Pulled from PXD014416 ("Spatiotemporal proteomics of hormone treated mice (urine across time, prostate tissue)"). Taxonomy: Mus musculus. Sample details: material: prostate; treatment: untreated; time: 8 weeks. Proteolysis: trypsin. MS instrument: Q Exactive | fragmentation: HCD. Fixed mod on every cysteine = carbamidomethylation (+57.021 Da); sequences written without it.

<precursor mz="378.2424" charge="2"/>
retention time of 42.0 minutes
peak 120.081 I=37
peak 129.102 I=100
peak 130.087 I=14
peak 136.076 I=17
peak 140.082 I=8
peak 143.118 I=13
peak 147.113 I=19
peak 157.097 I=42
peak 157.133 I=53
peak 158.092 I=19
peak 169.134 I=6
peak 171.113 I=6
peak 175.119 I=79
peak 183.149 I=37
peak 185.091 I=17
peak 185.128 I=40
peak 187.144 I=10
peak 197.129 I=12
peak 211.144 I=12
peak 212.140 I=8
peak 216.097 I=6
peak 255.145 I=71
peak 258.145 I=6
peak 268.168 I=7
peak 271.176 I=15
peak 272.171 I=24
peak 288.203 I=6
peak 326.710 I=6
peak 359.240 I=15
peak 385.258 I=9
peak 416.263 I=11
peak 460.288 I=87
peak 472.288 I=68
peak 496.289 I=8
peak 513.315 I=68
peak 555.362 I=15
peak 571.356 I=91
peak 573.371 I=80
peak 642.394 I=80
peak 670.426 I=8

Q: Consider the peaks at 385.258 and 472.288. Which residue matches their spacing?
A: The separation is 87.030, consistent with serine (S) at residue mass 87.032.

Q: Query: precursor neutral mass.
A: Computed: 754.470 Da. Method: (m/z − 1.00728) × 2.

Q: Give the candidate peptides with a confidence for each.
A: IAVSLPR (prob. 0.99)

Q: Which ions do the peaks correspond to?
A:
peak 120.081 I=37 unknown
peak 129.102 I=100 unknown
peak 130.087 I=14 unknown
peak 136.076 I=17 unknown
peak 140.082 I=8 unknown
peak 143.118 I=13 internal-AV-CO
peak 147.113 I=19 unknown
peak 157.097 I=42 unknown
peak 157.133 I=53 a(2)
peak 158.092 I=19 y(1)-NH3
peak 169.134 I=6 unknown
peak 171.113 I=6 internal-AV
peak 175.119 I=79 y(1)
peak 183.149 I=37 internal-LP-CO
peak 185.091 I=17 unknown
peak 185.128 I=40 b(2)
peak 187.144 I=10 unknown
peak 197.129 I=12 unknown
peak 211.144 I=12 internal-LP
peak 212.140 I=8 unknown
peak 216.097 I=6 unknown
peak 255.145 I=71 y(2)-NH3
peak 258.145 I=6 internal-AVS
peak 268.168 I=7 unknown
peak 271.176 I=15 unknown
peak 272.171 I=24 y(2)
peak 288.203 I=6 unknown
peak 326.710 I=6 unknown
peak 359.240 I=15 unknown
peak 385.258 I=9 y(3)
peak 416.263 I=11 unknown
peak 460.288 I=87 unknown
peak 472.288 I=68 y(4)
peak 496.289 I=8 unknown
peak 513.315 I=68 unknown
peak 555.362 I=15 unknown
peak 571.356 I=91 y(5)
peak 573.371 I=80 unknown
peak 642.394 I=80 y(6)
peak 670.426 I=8 unknown

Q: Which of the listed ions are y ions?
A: y1, y2, y3, y4, y5 and y6.

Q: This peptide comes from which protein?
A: Small G protein signaling modulator 3 (Sgsm3, Q8VCZ6), residues 97 to 103.

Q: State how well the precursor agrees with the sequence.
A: Calc. m/z 378.2423, error +0.2 ppm.